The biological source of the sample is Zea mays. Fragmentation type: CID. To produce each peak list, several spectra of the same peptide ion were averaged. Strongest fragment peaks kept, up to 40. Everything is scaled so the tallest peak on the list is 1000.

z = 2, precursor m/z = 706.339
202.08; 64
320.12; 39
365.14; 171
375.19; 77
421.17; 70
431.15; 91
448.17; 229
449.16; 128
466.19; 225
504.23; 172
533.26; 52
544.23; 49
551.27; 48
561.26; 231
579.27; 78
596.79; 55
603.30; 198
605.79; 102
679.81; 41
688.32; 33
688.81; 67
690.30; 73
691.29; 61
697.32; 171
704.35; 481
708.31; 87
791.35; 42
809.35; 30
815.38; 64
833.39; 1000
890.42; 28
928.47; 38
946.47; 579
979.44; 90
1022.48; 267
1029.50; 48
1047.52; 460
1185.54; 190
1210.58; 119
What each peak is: {"y(7)": 833.39, "y(8)": 946.47, "y(6)": 704.35, "y(9)": 1047.52, "b(5)-H2O": 561.26, "b(4)-H2O": 448.17, "b(4)": 466.19, "y(5)": 603.30, "y(4)": 504.23, "p-H2O++": 697.32, "b(3)": 365.14, "b(4)-NH3": 449.16, "y(10)": 1210.58, "y(10)++": 605.79, "b(6)": 708.31, "b(5)": 579.27, "y(3)": 375.19, "b(6)-H2O": 690.30, "b(2)": 202.08, "y(7)-H2O": 815.38, "b(6)-NH3": 691.29, "y(10)-H2O++": 596.79, "a(5)": 551.27, "y(9)-H2O": 1029.50, "b(7)-H2O": 791.35, "y(8)-H2O": 928.47, "b(7)": 809.35, "b(8)-H2O": 890.42}
Best match: SNYTIETVEAER
Probability: 0.99
PTMs: none | Elemental formula: C59H94N16O24 | Matched intensity: 84%